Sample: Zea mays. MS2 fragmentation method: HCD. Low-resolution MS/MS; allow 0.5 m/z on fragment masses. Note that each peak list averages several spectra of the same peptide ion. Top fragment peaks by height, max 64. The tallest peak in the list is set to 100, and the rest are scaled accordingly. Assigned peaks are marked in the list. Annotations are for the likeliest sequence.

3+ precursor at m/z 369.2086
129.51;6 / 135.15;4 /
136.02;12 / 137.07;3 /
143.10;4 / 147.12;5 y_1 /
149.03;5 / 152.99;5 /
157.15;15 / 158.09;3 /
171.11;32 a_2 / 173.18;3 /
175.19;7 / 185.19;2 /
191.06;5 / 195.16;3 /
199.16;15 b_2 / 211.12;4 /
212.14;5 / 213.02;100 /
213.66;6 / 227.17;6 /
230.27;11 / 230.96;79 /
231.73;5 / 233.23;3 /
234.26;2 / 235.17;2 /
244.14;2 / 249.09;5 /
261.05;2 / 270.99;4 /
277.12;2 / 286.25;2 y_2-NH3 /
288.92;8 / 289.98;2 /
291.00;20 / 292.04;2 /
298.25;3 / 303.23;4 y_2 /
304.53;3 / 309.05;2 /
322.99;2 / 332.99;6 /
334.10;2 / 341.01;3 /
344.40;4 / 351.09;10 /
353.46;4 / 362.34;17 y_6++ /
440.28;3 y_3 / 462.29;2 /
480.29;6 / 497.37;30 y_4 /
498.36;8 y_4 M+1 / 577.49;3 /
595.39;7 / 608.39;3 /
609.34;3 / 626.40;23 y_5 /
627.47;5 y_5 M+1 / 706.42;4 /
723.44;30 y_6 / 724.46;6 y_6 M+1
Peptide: VVALPEGHRQ
P(correct): 99%
Elemental formula: C48H80N16O14 | Share of listed intensity explained: 30% | Residues whose order the peaks leave open: A3-L4